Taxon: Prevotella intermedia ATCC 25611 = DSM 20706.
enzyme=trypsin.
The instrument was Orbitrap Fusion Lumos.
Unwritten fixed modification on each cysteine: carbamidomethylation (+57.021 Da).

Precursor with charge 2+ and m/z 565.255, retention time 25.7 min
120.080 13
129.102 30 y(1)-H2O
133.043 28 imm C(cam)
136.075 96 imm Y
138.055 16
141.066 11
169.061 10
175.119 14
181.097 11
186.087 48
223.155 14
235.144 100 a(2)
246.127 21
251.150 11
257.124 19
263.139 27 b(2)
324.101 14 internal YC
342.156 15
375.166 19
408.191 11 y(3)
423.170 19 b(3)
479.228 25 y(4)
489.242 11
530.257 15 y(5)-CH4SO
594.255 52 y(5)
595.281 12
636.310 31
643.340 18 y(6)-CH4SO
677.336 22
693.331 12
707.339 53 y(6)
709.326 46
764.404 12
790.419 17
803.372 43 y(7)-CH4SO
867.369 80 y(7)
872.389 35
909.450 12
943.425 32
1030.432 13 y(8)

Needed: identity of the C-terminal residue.
That is lysine (K).

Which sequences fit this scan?
#1 VYCIDAM(ox)NK (0.99)

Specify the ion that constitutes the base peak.
The signal at m/z 235.144 corresponds to a(2), namely the first 2 residues (VY), charge 1+, minus CO.

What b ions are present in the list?
b2 and b3.